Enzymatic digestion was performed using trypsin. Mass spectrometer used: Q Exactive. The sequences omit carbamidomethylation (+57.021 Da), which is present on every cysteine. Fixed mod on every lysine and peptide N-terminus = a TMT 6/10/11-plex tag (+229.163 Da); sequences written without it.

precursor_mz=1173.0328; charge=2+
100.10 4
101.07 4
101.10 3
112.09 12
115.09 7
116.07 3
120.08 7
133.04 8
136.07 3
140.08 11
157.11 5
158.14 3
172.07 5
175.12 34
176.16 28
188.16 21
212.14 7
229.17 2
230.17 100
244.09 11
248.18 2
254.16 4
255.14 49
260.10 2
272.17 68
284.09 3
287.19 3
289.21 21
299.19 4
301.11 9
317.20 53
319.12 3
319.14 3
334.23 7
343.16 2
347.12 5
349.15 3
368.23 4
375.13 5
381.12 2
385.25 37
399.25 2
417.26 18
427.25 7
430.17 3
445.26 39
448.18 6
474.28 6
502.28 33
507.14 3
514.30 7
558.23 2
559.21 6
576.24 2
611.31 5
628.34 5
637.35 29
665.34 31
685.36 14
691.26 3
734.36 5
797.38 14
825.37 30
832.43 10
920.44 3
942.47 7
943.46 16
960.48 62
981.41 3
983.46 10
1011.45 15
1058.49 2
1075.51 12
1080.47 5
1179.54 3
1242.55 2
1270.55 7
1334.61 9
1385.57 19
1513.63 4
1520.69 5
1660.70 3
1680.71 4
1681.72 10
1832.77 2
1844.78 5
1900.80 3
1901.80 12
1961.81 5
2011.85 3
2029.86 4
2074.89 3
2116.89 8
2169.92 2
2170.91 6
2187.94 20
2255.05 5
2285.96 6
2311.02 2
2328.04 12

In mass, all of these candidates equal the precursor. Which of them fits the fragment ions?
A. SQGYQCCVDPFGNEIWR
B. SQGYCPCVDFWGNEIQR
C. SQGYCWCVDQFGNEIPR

Option C, SQGYCWCVDQFGNEIPR.

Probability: 99%
Ions assigned:
mz,ion
175.12,y1
272.17,y2
385.25,y3
514.30,y4
628.34,y5
685.36,y6
832.43,y7
960.48,y8
1075.51,y9
1334.61,y11
1520.69,y12
1680.71,y13
1900.80,y15
317.20,b1
445.26,b2
502.28,b3
665.34,b4
825.37,b5
1011.45,b6
1270.55,b8
1385.57,b9
1513.63,b10
1660.70,b11
157.11,y1-H2O
254.16,y2-H2O
255.14,y2-NH3
368.23,y3-NH3
611.31,y5-NH3
942.47,y8-H2O
943.46,y8-NH3
1058.49,y9-NH3
2011.85,y16-NH3
427.25,b2-H2O
289.21,a1
417.26,a2
474.28,a3
637.35,a4
797.38,a5
983.46,a6
1242.55,a8
172.07,internal-GN
244.09,internal-DQ
260.10,internal-CV
301.11,internal-GNE
319.12,internal-CW-CO
319.14,internal-FGN
343.16,internal-VDQ
347.12,internal-CW
349.15,internal-QGY
375.13,internal-CVD
381.12,internal-GYC
448.18,internal-DQFG
507.14,internal-CWC
101.07,imm Q
112.09,imm R-NH3
120.08,imm F
133.04,imm C(cam)
136.07,imm Y
230.17,whole tag